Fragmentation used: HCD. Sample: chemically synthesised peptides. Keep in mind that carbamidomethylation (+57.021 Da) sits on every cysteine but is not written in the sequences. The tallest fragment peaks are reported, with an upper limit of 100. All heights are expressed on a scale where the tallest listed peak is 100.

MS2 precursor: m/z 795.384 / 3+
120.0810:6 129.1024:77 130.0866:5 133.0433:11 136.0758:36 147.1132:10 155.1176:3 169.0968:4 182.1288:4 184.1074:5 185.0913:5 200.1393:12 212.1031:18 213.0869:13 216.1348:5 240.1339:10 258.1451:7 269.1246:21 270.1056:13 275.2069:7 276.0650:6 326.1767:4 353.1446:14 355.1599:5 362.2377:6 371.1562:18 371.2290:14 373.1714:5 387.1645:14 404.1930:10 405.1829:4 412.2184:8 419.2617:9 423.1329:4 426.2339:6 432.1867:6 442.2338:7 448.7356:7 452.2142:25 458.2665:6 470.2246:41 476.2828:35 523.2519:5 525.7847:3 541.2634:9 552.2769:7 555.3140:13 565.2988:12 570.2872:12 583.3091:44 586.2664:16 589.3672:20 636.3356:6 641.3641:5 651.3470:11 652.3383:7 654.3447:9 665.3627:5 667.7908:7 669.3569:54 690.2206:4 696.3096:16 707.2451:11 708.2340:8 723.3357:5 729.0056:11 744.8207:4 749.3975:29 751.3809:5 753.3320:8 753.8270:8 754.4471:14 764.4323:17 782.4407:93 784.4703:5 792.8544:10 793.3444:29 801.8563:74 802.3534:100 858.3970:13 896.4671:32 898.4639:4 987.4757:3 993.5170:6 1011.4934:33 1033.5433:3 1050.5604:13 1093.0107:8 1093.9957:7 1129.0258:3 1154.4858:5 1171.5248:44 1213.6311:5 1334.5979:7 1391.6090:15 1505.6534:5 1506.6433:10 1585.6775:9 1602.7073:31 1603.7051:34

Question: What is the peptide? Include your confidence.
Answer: KAPDGTVIPNGYCDFCLGGSKK (confidence 99%)

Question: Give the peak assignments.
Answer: 120.0810 = imm(F), 129.1024 = y(1)-H2O, 130.0866 = y(1)-NH3, 133.0433 = imm(C(cam)), 136.0758 = imm(Y), 147.1132 = y(1), 169.0968 = int AP, 182.1288 = b(2)-H2O, 184.1074 = int PN-CO, 185.0913 = int PD-CO, 200.1393 = b(2), 212.1031 = int PN, 213.0869 = int PD, 216.1348 = int SK, 240.1339 = int GTV-H2O, 258.1451 = int GTV, 269.1246 = int PNG, 275.2069 = y(2), 276.0650 = int CD, 326.1767 = b(7)-H2O++, 362.2377 = y(3), 371.1562 = int PDGT, 371.2290 = int GTVI, 373.1714 = int DGTV, 412.2184 = b(4), 419.2617 = y(4), 423.1329 = int CDF, 432.1867 = int PNGY, 448.7356 = y(8)++, 452.2142 = b(5)-NH3, 470.2246 = int PDGTV, 476.2828 = y(5), 525.7847 = b(11)++, 552.2769 = b(6)-H2O, 570.2872 = b(6), 583.3091 = int PDGTVI, 586.2664 = y(10)++, 589.3672 = y(6), 641.3641 = a(7), 651.3470 = b(7)-H2O, 667.7908 = y(11)++, 669.3569 = b(7), 696.3096 = y(12)++, 707.2451 = int PNGYCD, 729.0056 = y(20)+++, 744.8207 = y(13)-NH3++, 749.3975 = y(7), 753.3320 = y(13)++, 753.8270 = y(13)++ iso1, 754.4471 = a(8), 764.4323 = b(8)-H2O, 782.4407 = b(8), 792.8544 = y(14)-H2O++, 793.3444 = y(14)-NH3++, 801.8563 = y(14)++, 802.3534 = y(14)++ iso1, 858.3970 = y(15)++, 896.4671 = y(8), 1011.4934 = y(9), 1050.5604 = b(11), 1093.0107 = y(20)++, 1154.4858 = y(10)-NH3, 1171.5248 = y(10), 1213.6311 = b(12), 1334.5979 = y(11), 1391.6090 = y(12), 1505.6534 = y(13), 1585.6775 = y(14)-NH3, 1602.7073 = y(14), 1603.7051 = y(14) iso1